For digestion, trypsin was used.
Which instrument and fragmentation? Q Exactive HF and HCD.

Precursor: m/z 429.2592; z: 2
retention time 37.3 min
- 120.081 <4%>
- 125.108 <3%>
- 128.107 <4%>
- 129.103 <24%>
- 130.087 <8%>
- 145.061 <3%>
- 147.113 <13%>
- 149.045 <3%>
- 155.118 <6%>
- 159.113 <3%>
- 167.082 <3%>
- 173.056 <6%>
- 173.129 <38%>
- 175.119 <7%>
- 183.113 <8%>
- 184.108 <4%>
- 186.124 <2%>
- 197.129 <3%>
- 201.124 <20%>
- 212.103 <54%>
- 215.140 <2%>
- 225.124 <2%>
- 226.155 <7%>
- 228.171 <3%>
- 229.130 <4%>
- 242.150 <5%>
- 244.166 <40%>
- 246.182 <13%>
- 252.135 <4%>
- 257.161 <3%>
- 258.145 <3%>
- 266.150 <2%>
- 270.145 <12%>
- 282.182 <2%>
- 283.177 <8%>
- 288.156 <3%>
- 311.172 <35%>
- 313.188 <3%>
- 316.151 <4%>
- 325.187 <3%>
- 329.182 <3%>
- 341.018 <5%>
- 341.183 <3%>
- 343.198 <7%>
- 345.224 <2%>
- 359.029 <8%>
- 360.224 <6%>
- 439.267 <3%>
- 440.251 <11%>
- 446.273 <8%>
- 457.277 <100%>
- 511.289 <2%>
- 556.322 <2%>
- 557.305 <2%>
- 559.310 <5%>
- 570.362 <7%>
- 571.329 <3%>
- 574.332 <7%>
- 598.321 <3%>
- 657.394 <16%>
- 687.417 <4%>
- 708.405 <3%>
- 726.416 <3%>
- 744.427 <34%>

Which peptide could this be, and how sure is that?
ISSLPNVK
Match confidence: 0.99

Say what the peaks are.
129.103 is y1-H2O, 130.087 is y1-NH3, 147.113 is y1, 173.129 is a2, 183.113 is b2-H2O, 184.108 is int. PN-CO, 201.124 is b2, 212.103 is int. PN, 228.171 is y2-H2O, 246.182 is y2, 270.145 is b3-H2O, 288.156 is b3, 311.172 is int. PNV, 325.187 is int. LPN, 343.198 is y3-NH3, 360.224 is y3, 439.267 is y4-H2O, 440.251 is y4-NH3, 457.277 is y4, 570.362 is y5, 657.394 is y6, 726.416 is y7-H2O, 744.427 is y7

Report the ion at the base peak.
It is y4 at m/z 457.277: the last 4 residues (PNVK), charge 1+.

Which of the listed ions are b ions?
b2 and b3.

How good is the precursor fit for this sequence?
Compared with the calculated m/z (429.2582), the error amounts to +2.4 ppm.